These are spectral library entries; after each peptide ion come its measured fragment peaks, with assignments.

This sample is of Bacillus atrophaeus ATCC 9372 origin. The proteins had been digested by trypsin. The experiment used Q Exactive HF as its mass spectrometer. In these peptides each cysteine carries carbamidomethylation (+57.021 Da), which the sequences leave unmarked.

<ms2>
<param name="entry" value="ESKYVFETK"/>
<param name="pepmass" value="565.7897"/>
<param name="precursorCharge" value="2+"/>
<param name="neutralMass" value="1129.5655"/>
<mz>129.10 556.79 248.16 147.11 84.08 786.40 110.07 524.27 623.34 130.09 218.15 120.08 731.46 490.23 425.76 434.77 317.22 86.10 589.30 813.41 309.15 914.50 204.13 216.13 795.40 501.27 102.06 457.75 451.86 547.81 327.17 539.25 262.12 196.65 630.42 696.35 498.22 410.20 359.19 381.16 230.15 546.78 107.56</mz>
<height>100.0 44.9 43.5 41.4 34.5 27.3 25.1 22.8 21.4 19.7 19.0 14.4 12.8 12.1 10.7 10.4 8.9 8.6 8.6 8.2 7.5 7.0 7.0 5.9 5.8 5.6 5.5 5.5 5.4 5.4 5.4 5.1 4.9 4.9 4.9 4.8 4.8 4.7 4.7 4.6 4.5 4.4 4.2</height>
<assignment>"y1-H2O" "p-H2O²⁺" "y2" "y1" "immonium K-NH3" "y6" "" "y4" "y5" "y1-NH3" "" "immonium F" "" "b4-H2O" "" "" "" "" "b5-H2O" "" "" "y7" "" "SK internal" "" "y8²⁺" "a1" "y7²⁺" "" "" "b3-H2O" "" "" "" "" "" "" "" "y3-H2O" "" "y2-H2O" "" ""</assignment>
</ms2>
ID confidence: very high, 99%

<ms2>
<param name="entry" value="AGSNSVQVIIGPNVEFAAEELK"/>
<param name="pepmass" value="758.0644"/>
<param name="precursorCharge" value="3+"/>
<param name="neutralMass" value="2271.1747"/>
<mz>807.42 936.46 1303.65 660.35 743.37 1035.53 856.45 589.32 1246.63 726.34 212.10 644.30 955.46 1149.58 623.82 725.35 269.12 498.23 839.43 228.13 368.19 340.20 1416.73 918.46 518.28 260.20 199.18 389.24 480.21 330.13 1028.56 838.43 626.29 627.28 969.54 708.33 652.33 185.16 643.82 311.17 299.06 1288.65 481.21 478.23 371.23 1026.56 357.18 1276.62 1056.49 341.22 609.27 919.44 497.23 1155.55 811.41 213.16 1286.61 615.30 516.24 227.17 186.09 1160.56 481.27 970.52</mz>
<height>100.0 99.9 54.6 50.5 45.6 37.4 36.4 35.5 34.8 31.7 29.1 26.8 25.5 22.1 22.0 19.8 19.5 19.3 19.0 18.7 17.9 17.4 16.8 16.2 16.0 15.6 14.6 14.4 14.4 12.8 12.7 12.5 12.3 12.3 12.0 11.7 11.6 10.7 10.5 10.1 10.0 9.7 9.7 9.7 9.6 9.4 9.3 9.2 9.2 9.1 9.0 9.0 9.0 8.7 8.6 8.6 8.6 8.5 8.4 8.4 8.3 8.3 7.9 7.8</height>
<assignment>"y7" "y8" "y12" "y6" "b8" "y9" "b9" "y5" "y11" "b8-NH3" "PN internal" "b7" "" "y10" "y11²⁺" "b8-H2O" "GPN internal" "b6-H2O" "b9-NH3" "VQ internal" "GPNV internal" "" "y13" "y8-H2O" "y4" "y2" "II-CO internal" "y3" "" "" "" "b9-H2O" "b7-H2O" "b7-NH3" "b10" "" "y12²⁺" "VI-CO internal" "y12-NH3²⁺" "PNV internal" "" "" "" "" "y3-H2O" "b11" "" "" "" "QVI internal" "" "y8-NH3" "" "" "" "VI internal" "" "y11-NH3²⁺" "b6" "II internal" "" "" "" ""</assignment>
</ms2>
ID confidence: very high, 99%

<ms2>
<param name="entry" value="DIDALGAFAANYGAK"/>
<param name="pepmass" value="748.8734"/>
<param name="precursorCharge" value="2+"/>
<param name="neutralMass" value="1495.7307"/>
<mz>969.48 344.14 415.18 201.12 841.42 229.12 129.10 120.08 1082.56 623.32 694.35 912.46 438.24 147.11 552.28 300.15 136.08 614.86 275.17 328.15 171.11 187.07 157.13 185.13 110.07 695.33 1228.72 143.12 130.09 1268.61 670.33 387.19 1153.58 966.50 543.24 175.12 1154.60 272.16 218.15 199.18 678.29 357.17 821.45 650.30 952.46 739.87 233.16 483.25 677.32 428.21 344.19 567.27 242.15 412.21 326.13 240.13 806.36 935.54 159.08 934.52 397.17 258.14 197.13 669.33</mz>
<height>100.0 77.2 68.0 64.6 46.7 39.6 29.0 28.8 28.3 25.5 24.5 21.0 19.2 17.2 16.2 15.9 15.7 14.4 13.3 12.9 11.9 11.7 10.5 10.0 9.2 9.1 9.0 8.6 7.8 7.4 7.2 7.1 7.0 6.8 6.5 6.3 6.0 6.0 5.9 5.8 5.8 5.7 5.3 5.2 5.1 4.9 4.9 4.8 4.5 4.3 4.3 4.3 4.2 4.2 4.1 4.0 4.0 4.0 4.0 3.9 3.9 3.8 3.8 3.8</height>
<assignment>"y10" "b3" "b4" "a2" "y8" "b2" "y1-H2O" "immonium F" "y11" "y6" "y7" "y9" "y4" "y1" "y5" "IDA internal" "immonium Y" "" "y3" "" "LG internal" "DA internal" "AL-CO internal" "AL internal" "" "" "" "LG-CO internal" "y1-NH3" "" "" "a4" "" "" "" "" "" "" "y2" "" "" "DALG internal" "" "" "y10-NH3" "p-H2O²⁺" "" "" "" "" "" "" "ALG internal" "" "b3-H2O" "" "" "" "DA-CO internal" "" "b4-H2O" "y3-NH3" "" ""</assignment>
</ms2>
ID confidence: very high, 99%

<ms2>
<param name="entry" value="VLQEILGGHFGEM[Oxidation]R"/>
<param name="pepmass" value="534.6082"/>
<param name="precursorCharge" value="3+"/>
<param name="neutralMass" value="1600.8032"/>
<mz>185.16 510.24 842.39 906.39 686.82 453.70 655.29 213.16 654.82 258.11 955.47 371.19 508.22 1019.48 129.10 591.29 215.14 566.78 603.80 654.32 478.24 444.22 402.87 631.30 785.36 686.33 175.12 242.15 258.16 240.10 421.70 354.16 120.08 590.30 603.30 1020.46 457.89 849.36 622.30 353.18 504.26 525.27 243.13 322.15 524.77 1068.54 230.11 425.19 695.32 402.54 396.68 503.76 728.34 341.22 131.12 792.34 147.11 136.08 364.68 252.11 554.77 197.13 718.35 599.30</mz>
<height>100.0 43.8 42.4 40.9 34.9 33.9 30.5 28.7 27.9 27.8 27.2 26.3 21.6 21.6 20.3 20.0 17.7 16.5 16.4 16.4 16.2 15.6 15.4 15.2 15.0 14.2 14.0 14.0 13.7 13.1 12.9 12.8 12.8 12.3 12.2 11.6 11.4 11.3 10.9 10.8 10.0 9.4 9.1 9.1 8.9 8.5 8.4 8.4 8.2 8.0 7.9 7.9 7.6 7.6 7.5 7.3 7.0 6.9 6.8 6.5 6.3 6.3 6.2 6.2</height>
<assignment>"a2" "y9²⁺" "y8-CH4SO" "y8" "y12-NH3²⁺" "y8²⁺" "y5" "b2" "" "QE internal" "y9-CH4SO" "LQE internal" "y4" "y9" "" "y5-CH4SO" "EI-CO internal" "y10²⁺" "" "" "y9-CH4SO²⁺" "y4-CH4SO" "" "y11²⁺" "y7-CH4SO" "y12-H2O²⁺" "y1" "LQ internal" "y2-CH4SO" "QE-H2O internal" "y8-CH4SO²⁺" "" "immonium F" "" "" "" "" "y7" "y11-H2O²⁺" "LQE-H2O internal" "" "" "EI internal" "y2" "" "" "QE-CO internal" "y7²⁺" "" "" "y6²⁺" "" "y6-CH4SO" "b3" "" "y6" "" "" "y6-CH4SO²⁺" "GGH internal" "" "" "" "y11-CH4SO²⁺"</assignment>
</ms2>
ID confidence: very high, 99%

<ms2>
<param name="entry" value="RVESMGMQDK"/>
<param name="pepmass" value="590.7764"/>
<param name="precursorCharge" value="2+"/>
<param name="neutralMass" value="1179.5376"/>
<mz>660.31 791.36 1034.44 262.14 582.26 147.11 129.10 919.41 84.08 763.36 130.09 373.17 226.12 101.07 175.12 104.05 891.42 603.29 575.30 244.13 390.19 142.60 259.14 128.42 496.82 764.37 250.12 157.11 318.83 547.31 92.82 173.20 83.32 250.85</mz>
<height>100.0 93.7 88.3 80.3 78.1 74.6 72.5 56.9 54.2 51.6 38.1 35.6 34.1 31.6 30.1 29.4 28.8 26.5 23.8 22.3 21.5 16.2 15.7 15.2 15.2 15.2 15.1 14.8 14.4 14.4 13.8 13.4 13.4 13.3</height>
<assignment>"b6" "b7" "b9" "y2" "p-NH3²⁺" "y1" "y1-H2O" "b8" "immonium K-NH3" "a7" "y1-NH3" "y3-NH3" "" "immonium Q" "" "immonium M" "" "b5" "a5" "y2-H2O" "" "" "" "" "" "" "" "" "" "" "" "" "" ""</assignment>
</ms2>
ID confidence: very high, 99%

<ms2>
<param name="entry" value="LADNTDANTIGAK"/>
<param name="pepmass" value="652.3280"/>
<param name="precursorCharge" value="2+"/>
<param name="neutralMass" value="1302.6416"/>
<mz>157.13 185.13 789.41 1119.52 275.17 890.46 674.38 1004.49 603.34 388.25 300.16 1102.50 1190.57 230.08 147.11 489.30 494.24 1005.51 987.47 129.10 551.75 218.15 1101.51 369.18 216.10 402.16 872.44 551.26 1173.53 493.75 587.27 187.07 384.15 542.75 313.11 301.11 497.23 130.09 436.72 586.78 202.08 183.11 543.25 212.07 331.13 771.39 515.24 578.27 986.48 414.20 470.22 446.15 471.23 452.21 488.29 643.81 499.17 1084.49 355.07 287.13 713.31 357.14 200.14 715.25</mz>
<height>100.0 73.1 68.5 60.2 55.7 55.1 47.6 27.9 27.6 24.5 23.3 20.4 17.2 16.2 15.7 14.9 14.7 12.5 12.3 11.5 10.5 9.8 9.6 9.3 9.0 8.5 8.4 8.4 8.3 8.1 8.1 7.9 7.7 7.1 7.0 6.4 6.2 6.2 5.9 5.7 5.4 5.3 5.3 5.3 5.2 4.9 4.8 4.7 4.7 4.6 4.6 4.3 4.2 4.0 4.0 3.9 3.8 3.8 3.6 3.6 3.5 3.4 3.3 3.3</height>
<assignment>"a2" "b2" "y8" "y11" "y3" "y9" "y7" "y10" "y6" "y4" "b3" "y11-NH3" "y12" "DN internal" "y1" "y5" "y10-NH3²⁺" "" "y10-NH3" "y1-H2O" "y11-NH3²⁺" "y2" "y11-H2O" "" "NT internal" "ADNT internal" "y9-H2O" "y11-H2O²⁺" "y12-NH3" "y10-H2O²⁺" "y12-NH3²⁺" "AD internal" "" "" "DNT-H2O internal" "ADN internal" "b5-H2O" "y1-NH3" "y9-H2O²⁺" "y12-H2O²⁺" "DN-CO internal" "" "" "" "DNT internal" "y8-H2O" "b5" "" "y10-H2O" "b4" "" "DNTD internal" "" "" "" "p-NH3²⁺" "" "" "" "ANT internal" "" "" "y2-H2O" ""</assignment>
</ms2>
ID confidence: very high, 99%